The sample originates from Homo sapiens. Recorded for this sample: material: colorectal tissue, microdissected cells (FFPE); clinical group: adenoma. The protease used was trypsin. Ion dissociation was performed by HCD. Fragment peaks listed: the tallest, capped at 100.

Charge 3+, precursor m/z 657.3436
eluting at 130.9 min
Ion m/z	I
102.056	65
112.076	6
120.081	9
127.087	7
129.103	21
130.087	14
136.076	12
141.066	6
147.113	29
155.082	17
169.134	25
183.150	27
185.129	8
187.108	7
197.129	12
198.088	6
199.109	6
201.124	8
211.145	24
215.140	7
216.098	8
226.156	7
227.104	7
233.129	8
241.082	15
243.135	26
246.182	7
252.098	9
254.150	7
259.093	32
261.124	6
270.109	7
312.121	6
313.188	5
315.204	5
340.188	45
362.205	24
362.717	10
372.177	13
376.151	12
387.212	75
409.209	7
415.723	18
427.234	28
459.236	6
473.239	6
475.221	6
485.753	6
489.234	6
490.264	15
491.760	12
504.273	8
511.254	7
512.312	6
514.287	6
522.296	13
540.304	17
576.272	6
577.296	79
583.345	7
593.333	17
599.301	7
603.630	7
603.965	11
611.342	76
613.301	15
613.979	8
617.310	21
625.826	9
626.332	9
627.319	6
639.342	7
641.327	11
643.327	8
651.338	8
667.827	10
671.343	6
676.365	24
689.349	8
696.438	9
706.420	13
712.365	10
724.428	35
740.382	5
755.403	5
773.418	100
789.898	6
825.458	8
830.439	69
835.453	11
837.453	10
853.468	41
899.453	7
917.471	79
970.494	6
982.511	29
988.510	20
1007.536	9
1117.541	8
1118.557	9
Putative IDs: {"PLESLALEEASGPVSQSQK": 0.99}
Mods: none | Calculated monoisotopic mass: 1969.0004 Da | Explained intensity: 75% | From protein: Protein prune homolog 2 (PRUNE2, Q8WUY3) | Protein's organism: Homo sapiens | Observed mass: 1969.009 Da | Residues the ladder does not order: P1-L2, S4-L5, S17-Q18
Assigned peaks: {"102.056": "imm. E", "127.087": "int GP-CO", "129.103": "y1-H2O", "130.087": "y1-NH3", "147.113": "y1", "155.082": "int GP", "169.134": "int PV-CO", "183.150": "a2", "185.129": "int LA", "187.108": "int VS", "197.129": "int PV", "198.088": "int SQ-H2O", "201.124": "int SL", "211.145": "b2", "215.140": "int LE-CO", "216.098": "int SQ", "241.082": "int EE-H2O", "243.135": "int LE", "254.150": "int GPV", "259.093": "int EE", "340.188": "b3", "362.205": "y3", "372.177": "int LEE", "387.212": "y7^2", "409.209": "b4-H2O", "415.723": "y8^2", "459.236": "y9^2", "473.239": "y4-NH3", "485.753": "y10-H2O^2", "490.264": "y4", "512.312": "a5", "522.296": "b5-H2O", "540.304": "b5", "577.296": "y5", "583.345": "a6", "593.333": "b6-H2O", "611.342": "b6", "651.338": "precursor-H2O^3", "671.343": "y13-H2O^2", "676.365": "y6", "706.420": "b7-H2O", "724.428": "b7", "755.403": "y7-H2O", "773.418": "y7", "830.439": "y8", "835.453": "b8-H2O", "853.468": "b8", "899.453": "y9-H2O", "917.471": "y9", "970.494": "y10-H2O", "982.511": "b9", "988.510": "y10", "1117.541": "y11"}